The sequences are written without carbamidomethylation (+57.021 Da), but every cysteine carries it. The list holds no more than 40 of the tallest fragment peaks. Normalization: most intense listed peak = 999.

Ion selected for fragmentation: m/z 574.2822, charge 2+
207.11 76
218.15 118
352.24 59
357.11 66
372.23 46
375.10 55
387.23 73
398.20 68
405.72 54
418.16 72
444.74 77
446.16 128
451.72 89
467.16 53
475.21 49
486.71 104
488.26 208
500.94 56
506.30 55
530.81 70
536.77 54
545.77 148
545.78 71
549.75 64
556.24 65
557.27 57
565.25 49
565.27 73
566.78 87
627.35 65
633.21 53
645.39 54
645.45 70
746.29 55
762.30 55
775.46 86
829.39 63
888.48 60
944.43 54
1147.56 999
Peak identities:
218.15 → y(2)
645.39 → y(6)
387.23 → y(8)^2
888.48 → y(9)
444.74 → y(9)^2
488.26 → y(10)^2
545.77 → y(11)^2
446.16 → b(5)
536.77 → y(11)-18^2
357.11 → b(4)-18
418.16 → a(5)
565.27 → precursor-18^2
1147.56 → precursor
Match: GDSDAGEKGLAK
Chance of being right: 99%
Chemical formula: C46H78N14O20; Backbone bonds with an ion: 7 of 11; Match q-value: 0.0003; Measured neutral mass: 1146.550 Da

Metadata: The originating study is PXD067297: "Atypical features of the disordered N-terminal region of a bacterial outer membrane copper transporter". The analysed material came from Caulobacter vibrioides NA1000. Recorded for this sample: strain: NA1000; medium: PYE. Digested with trypsin. These spectra were measured on timsTOF Pro.